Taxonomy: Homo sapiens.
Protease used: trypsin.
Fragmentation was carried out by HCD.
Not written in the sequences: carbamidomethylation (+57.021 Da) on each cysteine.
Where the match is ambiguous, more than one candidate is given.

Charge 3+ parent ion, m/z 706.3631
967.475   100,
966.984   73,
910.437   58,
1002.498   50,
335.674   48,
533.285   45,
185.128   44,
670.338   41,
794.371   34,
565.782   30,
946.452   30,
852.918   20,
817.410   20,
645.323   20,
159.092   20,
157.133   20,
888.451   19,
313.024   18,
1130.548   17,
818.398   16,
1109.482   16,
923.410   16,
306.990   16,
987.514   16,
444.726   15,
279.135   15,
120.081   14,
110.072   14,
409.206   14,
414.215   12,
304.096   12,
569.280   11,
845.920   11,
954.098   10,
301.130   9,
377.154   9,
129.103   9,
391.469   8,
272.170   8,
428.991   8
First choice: IALDFQRGNDVAFHFNPR - high, 99%
Modified residues: none
Precursor mass error: +3.4 ppm
Intensity explained: 59%
Bond coverage: 10 of 17
Observed mass: 2116.067 Da
Order not fixed by the main ion series: F5-D10, F15-N16, P17-R18
Marked peaks:
110.072 Imm-H
120.081 Imm-F
157.133 a2
185.128 b2
272.170 y2
335.674 y5(2+)
409.206 y6(2+)
444.726 y7(2+)
533.285 y4
565.782 b10(2+)
670.338 y5
817.410 y6
852.918 y14(2+)
888.451 y7
910.437 y15(2+)
966.984 y16(2+)
987.514 y8
1002.498 y17(2+)
1130.548 b10